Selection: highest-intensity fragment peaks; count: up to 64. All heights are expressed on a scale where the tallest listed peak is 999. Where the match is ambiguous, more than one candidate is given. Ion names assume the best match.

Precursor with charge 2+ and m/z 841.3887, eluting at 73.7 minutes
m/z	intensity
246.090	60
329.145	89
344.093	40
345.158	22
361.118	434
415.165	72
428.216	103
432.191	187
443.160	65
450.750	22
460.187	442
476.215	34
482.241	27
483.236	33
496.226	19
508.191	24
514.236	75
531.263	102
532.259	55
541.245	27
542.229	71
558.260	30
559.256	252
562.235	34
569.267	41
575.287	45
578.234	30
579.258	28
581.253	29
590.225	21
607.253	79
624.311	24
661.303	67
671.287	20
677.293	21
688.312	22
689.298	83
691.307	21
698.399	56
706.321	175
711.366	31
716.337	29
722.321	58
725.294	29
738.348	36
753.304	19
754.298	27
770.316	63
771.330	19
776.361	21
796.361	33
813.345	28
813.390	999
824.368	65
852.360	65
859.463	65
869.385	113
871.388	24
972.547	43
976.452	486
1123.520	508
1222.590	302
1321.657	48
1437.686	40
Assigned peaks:
y4	482.24
y5	569.27
y6	716.34
y7	813.39
y8	976.45
y9	1123.52
y10	1222.59
y11	1321.66
b2	246.09
b3	361.12
b4	460.19
b5	559.26
b6	706.32
b7	869.39
y7-NH3	796.36
b3-NH3	344.09
b4-NH3	443.16
b5-H2O	541.25
b5-NH3	542.23
b6-H2O	688.31
b6-NH3	689.30
b7-NH3	852.36
a4	432.19
a5	531.26
internal NDV	329.15
internal NDVV	428.22
internal PFSSG	476.22
Leading candidate: MNDVVFYPFSSGYR [very strong, 98%]
Modifications: none; Elemental formula: C78H108N18O22S; Calculated mass: 1680.7606 Da; Mass error: +1.3 ppm; Share of listed intensity explained: 78%; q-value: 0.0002; Measured neutral mass: 1680.763 Da; Order not fixed by the main ion series: M1-N2, S11-R14

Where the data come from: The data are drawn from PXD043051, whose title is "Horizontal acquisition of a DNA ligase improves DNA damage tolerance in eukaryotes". Organism(s): Adineta vaga. The sample: material: whole animal soluble protein extract. The digestion used trypsin. The mass spectrometer was timsTOF Pro.